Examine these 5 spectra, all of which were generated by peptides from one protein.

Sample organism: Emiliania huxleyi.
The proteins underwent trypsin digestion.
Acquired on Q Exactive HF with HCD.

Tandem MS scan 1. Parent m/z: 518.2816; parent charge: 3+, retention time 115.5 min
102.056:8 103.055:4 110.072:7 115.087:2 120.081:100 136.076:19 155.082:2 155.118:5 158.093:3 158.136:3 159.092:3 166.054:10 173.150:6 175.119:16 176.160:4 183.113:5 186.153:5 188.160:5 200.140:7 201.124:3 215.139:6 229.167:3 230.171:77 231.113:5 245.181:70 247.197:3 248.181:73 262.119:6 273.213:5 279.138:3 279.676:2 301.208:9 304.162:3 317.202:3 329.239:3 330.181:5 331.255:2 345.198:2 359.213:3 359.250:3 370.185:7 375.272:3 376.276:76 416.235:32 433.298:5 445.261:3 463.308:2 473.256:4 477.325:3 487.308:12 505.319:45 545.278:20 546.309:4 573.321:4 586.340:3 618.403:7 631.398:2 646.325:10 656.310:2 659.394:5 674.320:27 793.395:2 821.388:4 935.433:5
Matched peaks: 376.276 = y1 +K[+229.1629]; 505.319 = y2 +E; 618.403 = y3 +I; 301.208 = b1 +[+229.1629]-A; 416.235 = b2 +D; 545.278 = b3 +E; 674.320 = b4 +E; 821.388 = b5 +F; 935.433 = b6 +N; 359.250 = y1-NH3; 487.308 = y2-H2O; 656.310 = b4-H2O; 273.213 = a1; 646.325 = a4; 793.395 = a5; 262.119 = FN internal; 102.056 = imm(E); 120.081 = imm(F); 230.171 = tag ion
Likeliest peptide: [+229.1629]-ADEEFNIEK[+229.1629]
Assignment confidence: secure

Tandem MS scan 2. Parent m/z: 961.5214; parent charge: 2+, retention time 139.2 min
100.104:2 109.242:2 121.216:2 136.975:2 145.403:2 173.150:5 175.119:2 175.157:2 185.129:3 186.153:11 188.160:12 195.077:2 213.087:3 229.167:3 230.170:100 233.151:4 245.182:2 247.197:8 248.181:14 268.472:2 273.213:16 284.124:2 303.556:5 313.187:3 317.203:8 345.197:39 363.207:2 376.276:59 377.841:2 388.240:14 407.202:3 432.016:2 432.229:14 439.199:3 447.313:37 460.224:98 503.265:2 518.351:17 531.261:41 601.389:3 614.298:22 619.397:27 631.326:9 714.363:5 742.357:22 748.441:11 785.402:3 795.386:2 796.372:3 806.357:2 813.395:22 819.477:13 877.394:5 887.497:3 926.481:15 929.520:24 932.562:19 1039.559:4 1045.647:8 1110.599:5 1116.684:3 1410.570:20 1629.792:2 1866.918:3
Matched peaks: 376.276 = y1 +K[+229.1629]; 447.313 = y2 +A; 518.351 = y3 +A; 619.397 = y4 +T; 748.441 = y5 +E; 819.477 = y6 +A; 932.562 = y7 +L; 1045.647 = y8 +I; 1116.684 = y9 +A; 345.197 = b1 +[+229.1629]-D; 460.224 = b2 +D; 531.261 = b3 +A; 806.357 = b5 +M[+15.9949]Q; 877.394 = b6 +A; 601.389 = y4-H2O; 614.298 = b4-CH4SO; 742.357 = b5-CH4SO; 813.395 = b6-CH4SO; 926.481 = b7-CH4SO; 1039.559 = b8-CH4SO; 1110.599 = b9-CH4SO; 317.203 = a1; 432.229 = a2; 503.265 = a3; 929.520 = parent-CH4SO 2+; 185.129 = AI internal; 313.187 = QAI internal; 230.170 = tag ion
Likeliest peptide: [+229.1629]-DDAM[+15.9949]QAILAETAAK[+229.1629]
Assignment confidence: secure

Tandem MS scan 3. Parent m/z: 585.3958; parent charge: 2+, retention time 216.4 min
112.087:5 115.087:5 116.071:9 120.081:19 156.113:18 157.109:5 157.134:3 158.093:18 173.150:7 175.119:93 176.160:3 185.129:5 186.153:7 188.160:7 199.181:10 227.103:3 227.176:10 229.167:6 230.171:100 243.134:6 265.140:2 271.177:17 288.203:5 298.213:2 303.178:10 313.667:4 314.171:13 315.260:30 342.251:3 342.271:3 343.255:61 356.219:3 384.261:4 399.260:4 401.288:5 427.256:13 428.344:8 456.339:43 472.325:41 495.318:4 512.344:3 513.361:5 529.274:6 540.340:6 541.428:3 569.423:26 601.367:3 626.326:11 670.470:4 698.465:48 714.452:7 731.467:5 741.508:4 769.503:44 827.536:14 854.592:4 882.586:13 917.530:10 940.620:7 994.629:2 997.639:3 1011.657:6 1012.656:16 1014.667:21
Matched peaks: 175.119 = y1 +R; 288.203 = y2 +I; 401.288 = y3 +L; 472.325 = y4 +A; 601.367 = y5 +E; 714.452 = y6 +L; 827.536 = y7 +I; 343.255 = b1 +[+229.1629]-L; 456.339 = b2 +I; 569.423 = b3 +L; 698.465 = b4 +E; 769.503 = b5 +A; 882.586 = b6 +L; 157.109 = y1-H2O; 158.093 = y1-NH3; 271.177 = y2-NH3; 384.261 = y3-NH3; 315.260 = a1; 428.344 = a2; 541.428 = a3; 670.470 = a4; 741.508 = a5; 854.592 = a6; 157.134 = AL-CO internal; 185.129 = AL internal; 199.181 = IL-CO internal; 227.176 = IL internal; 243.134 = LE internal; 298.213 = ALI internal; 314.171 = LEA internal; 356.219 = ILE internal; 427.256 = ILEA internal; 112.087 = imm(R-NH3); 230.171 = tag ion
Likeliest peptide: [+229.1629]-LILEALIR
Assignment confidence: secure
Likely co-fragmented peptide: [+229.1629]-ILGAFADVLPPEQR [z=3] - 303.178 = y2; 513.361 = b3; 529.274 = y4; 626.326 = y5; 731.467 = b5; 917.530 = b7

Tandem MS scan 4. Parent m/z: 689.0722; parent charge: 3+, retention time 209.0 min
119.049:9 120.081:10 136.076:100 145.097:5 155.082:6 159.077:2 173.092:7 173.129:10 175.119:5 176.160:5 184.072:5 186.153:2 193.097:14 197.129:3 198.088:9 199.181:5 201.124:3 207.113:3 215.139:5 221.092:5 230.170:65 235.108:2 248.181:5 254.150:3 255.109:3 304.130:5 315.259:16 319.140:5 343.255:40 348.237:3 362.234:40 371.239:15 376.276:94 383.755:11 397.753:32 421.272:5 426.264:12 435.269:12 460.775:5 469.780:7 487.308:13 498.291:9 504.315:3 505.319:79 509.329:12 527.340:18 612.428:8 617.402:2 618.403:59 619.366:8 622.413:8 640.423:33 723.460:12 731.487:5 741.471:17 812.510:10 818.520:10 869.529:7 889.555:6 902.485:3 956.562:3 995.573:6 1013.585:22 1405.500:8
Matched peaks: 376.276 = y1 +K[+229.1629]; 505.319 = y2 +E; 618.403 = y3 +L; 731.487 = y4 +L; 818.520 = y5 +S; 889.555 = y6 +A; 343.255 = b1 +[+229.1629]-L; 527.340 = b3 +PS; 640.423 = b4 +L; 741.471 = b5 +T; 812.510 = b6 +A; 869.529 = b7 +G; 956.562 = b8 +S; 1013.585 = b9 +G; 487.308 = y2-H2O; 509.329 = b3-H2O; 622.413 = b4-H2O; 723.460 = b5-H2O; 995.573 = b9-H2O; 315.259 = a1; 612.428 = a4; 145.097 = TA-CO internal; 155.082 = TA-H2O internal; 159.077 = AS internal; 173.092 = TA internal; 173.129 = SL-CO internal; 193.097 = GY-CO internal; 197.129 = LT-H2O internal; 201.124 = SL internal; 207.113 = YA-CO internal; 215.139 = LT internal; 221.092 = GY internal; 235.108 = YA internal; 136.076 = imm(Y); 230.170 = tag ion
Likeliest peptide: [+229.1629]-LPSLTAGSGYASLLEK[+229.1629]
Assignment confidence: secure

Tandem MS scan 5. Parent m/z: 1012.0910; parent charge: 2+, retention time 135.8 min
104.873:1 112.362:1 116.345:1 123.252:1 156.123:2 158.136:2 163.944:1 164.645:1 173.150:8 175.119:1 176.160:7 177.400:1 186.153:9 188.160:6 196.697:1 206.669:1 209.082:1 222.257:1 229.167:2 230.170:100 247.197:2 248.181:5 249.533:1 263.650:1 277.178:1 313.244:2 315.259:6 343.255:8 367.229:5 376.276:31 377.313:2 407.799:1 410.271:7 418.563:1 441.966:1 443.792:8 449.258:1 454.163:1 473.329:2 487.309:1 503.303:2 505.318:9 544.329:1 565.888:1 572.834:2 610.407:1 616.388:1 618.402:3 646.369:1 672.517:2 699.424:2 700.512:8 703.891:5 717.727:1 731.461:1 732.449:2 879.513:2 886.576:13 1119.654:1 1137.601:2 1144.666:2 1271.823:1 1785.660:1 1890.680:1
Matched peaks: 376.276 = y1 +K[+229.1629]; 505.318 = y2 +E; 618.402 = y3 +I; 732.449 = y4 +N; 879.513 = y5 +F; 1137.601 = y7 +EE; 343.255 = b1 +[+229.1629]-L; 700.512 = b2 +K[+229.1629]; 886.576 = b4 +AD; 1144.666 = b6 +EE; 572.834 = b6 2+; 646.369 = b7 2+ +F; 487.309 = y2-H2O; 315.259 = a1; 672.517 = a2; 544.329 = K[+229.1629]AD internal; 230.170 = tag ion
Likeliest peptide: [+229.1629]-LK[+229.1629]ADEEFNIEK[+229.1629]
Assignment confidence: secure

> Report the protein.
V-type proton ATPase subunit E (EHUX00137_LOCUS45757, A0A7S3TX83).

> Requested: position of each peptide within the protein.
LKADEEFNIEK (50-60), ADEEFNIEK (52-60), DDAMQAILAETAAK (106-119), LPSLTAGSGYASLLEK (120-135), LILEALIR (136-143).

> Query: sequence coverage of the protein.
20% of the sequence (49 out of 240 residues).